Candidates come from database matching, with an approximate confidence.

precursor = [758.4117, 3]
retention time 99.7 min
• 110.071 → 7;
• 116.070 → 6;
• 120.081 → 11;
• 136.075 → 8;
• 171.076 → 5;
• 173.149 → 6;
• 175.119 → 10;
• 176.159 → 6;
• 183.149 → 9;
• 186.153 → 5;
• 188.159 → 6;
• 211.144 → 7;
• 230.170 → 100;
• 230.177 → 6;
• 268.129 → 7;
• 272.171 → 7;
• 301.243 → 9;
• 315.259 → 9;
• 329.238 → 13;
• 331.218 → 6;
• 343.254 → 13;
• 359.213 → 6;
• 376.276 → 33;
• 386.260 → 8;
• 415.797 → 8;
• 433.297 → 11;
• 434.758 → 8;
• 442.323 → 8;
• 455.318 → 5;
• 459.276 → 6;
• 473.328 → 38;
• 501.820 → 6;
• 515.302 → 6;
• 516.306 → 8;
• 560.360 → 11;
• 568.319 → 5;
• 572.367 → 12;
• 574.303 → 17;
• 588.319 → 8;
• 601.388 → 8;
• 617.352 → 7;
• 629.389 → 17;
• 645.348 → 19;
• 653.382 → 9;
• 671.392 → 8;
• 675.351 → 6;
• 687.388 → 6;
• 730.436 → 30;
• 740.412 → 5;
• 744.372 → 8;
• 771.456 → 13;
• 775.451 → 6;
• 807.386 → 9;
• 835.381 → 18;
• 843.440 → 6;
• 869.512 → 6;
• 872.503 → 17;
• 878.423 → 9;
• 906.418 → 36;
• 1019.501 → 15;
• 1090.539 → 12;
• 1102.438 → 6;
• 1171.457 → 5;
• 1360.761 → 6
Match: (tmt)-TQESC(cam)AIAPLTPSQSPK(tmt) [very high]
Mods: a TMT 6/10/11-plex tag on the N-terminus, carbamidomethylation on C5 and a TMT 6/10/11-plex tag on K17; Error: -0.3 ppm; Matched intensity: 47%; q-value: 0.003; Measured neutral mass: 2272.213 Da; Stretches of unproven order: P9-T11, S13-Q14
Assignments: 230.170: cleaved tag; 272.171: y3-17^2; 331.218: b1; 376.276: y1; 455.318: y2-18; 459.276: b2; 473.328: y2; 560.360: y3; 588.319: b3; 671.392: y4-17; 675.351: b4; 775.451: y5; 807.386: a5; 835.381: b5; 872.503: y6; 878.423: a6; 906.418: b6; 1019.501: b7; 1090.539: b8

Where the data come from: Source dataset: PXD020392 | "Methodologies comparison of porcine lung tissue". Organism: Sus scrofa domesticus. Conditions of this sample: material: lung tissue; tmt mix: control and hydrogen sulfide inhalation lung samples; fraction: fraction 4. Protease: trypsin. Tandem mass spectra were obtained on Orbitrap Fusion Lumos by means of HCD fragmentation.